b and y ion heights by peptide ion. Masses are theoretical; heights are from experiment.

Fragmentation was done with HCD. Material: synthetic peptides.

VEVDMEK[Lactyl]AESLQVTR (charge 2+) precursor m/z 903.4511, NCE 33
175.1190 100 y1
229.1183 58 b2
276.1666 8 y2
375.2350 12 y3
503.2936 13 y4
703.4097 18 y6
832.4523 15 y7
903.4894 52 y8
1103.6055 24 y9
1232.6481 12 y10
1478.7156 6 y12

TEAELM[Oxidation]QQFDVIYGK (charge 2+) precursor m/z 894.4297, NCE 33
147.1128 53 y1
204.1343 100 y2
231.0975 97 b2
302.1347 14 b3
431.1772 12 b4
544.2613 9 b5

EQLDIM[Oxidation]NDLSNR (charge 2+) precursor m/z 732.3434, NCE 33
175.1190 100 y1
258.1085 59 b2
376.1939 22 y3
489.2780 27 y4
718.3478 45 y6
865.3832 35 y7
978.4673 41 y8
1093.4943 33 y9
1206.5784 31 y10

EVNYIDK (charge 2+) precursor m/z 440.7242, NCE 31
147.1128 52 y1
229.1183 12 b2
262.1397 100 y2
269.6472 1 y4++
326.6687 2 y5++
343.1612 3 b3
375.2238 55 y3
506.2245 3 b4
538.2871 31 y4
652.3301 61 y5
734.3356 1 b6
751.3985 3 y6

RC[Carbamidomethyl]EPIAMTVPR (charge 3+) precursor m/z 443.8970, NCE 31
136.5895 1 y2++
159.0732 1 b2++
175.1190 21 y1
186.1237 1 y3++
223.5945 7 b3++
236.6475 1 y4++
272.1208 10 b4++
272.1717 36 y2
302.1678 5 y5++
317.1390 18 b2
364.1814 4 b6++
371.2401 27 y3
429.7017 1 b7++
442.7548 1 y8++
446.1816 100 b3
472.2878 98 y4
480.2255 3 b8++
529.7597 1 b9++
543.2344 67 b4
603.3283 57 y5
656.3185 88 b5
674.3654 82 y6
727.3556 50 b6
787.4495 2 y7
858.3961 7 b7
884.5023 1 y8
959.4437 1 b8